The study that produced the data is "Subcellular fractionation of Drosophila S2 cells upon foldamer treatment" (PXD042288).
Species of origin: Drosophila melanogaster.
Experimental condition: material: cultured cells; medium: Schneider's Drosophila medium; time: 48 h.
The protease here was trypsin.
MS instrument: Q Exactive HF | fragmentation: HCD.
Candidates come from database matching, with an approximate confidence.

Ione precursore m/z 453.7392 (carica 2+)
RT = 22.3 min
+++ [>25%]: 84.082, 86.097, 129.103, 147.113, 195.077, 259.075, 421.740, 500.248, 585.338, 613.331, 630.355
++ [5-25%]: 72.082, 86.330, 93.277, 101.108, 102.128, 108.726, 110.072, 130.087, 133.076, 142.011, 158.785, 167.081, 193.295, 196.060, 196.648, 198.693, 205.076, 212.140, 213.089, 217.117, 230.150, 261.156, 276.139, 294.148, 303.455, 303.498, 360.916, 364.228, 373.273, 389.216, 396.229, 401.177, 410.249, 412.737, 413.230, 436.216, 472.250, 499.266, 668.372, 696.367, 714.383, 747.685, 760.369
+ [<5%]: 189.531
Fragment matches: y1 +K = 147.113, y2 +M(+15.99) = 294.148, y6++ = 396.229, b3 +DRE = 401.177, b4 +V = 500.248, b5 +I = 613.331, b6 +M(+15.99) = 760.369, y1-H2O = 129.103, y1-NH3 = 130.087, y2-CH4SO = 230.150, y2-H2O = 276.139, y6-CH4SO++ = 364.228, b6-CH4SO = 696.367, a4 = 472.250, a5 = 585.338, prec-CH4SO++ = 421.740, immonium V = 72.082, immonium K-NH3 = 84.082, immonium L/I = 86.097, immonium K = 101.108
Putative IDs:
1. DREVIM(+15.99)K [secure]
Mods: oxidation on M6 | Precursor error: -0.2 ppm | Precursor neutral mass: 905.464 Da | Order taken from the database: R2-E3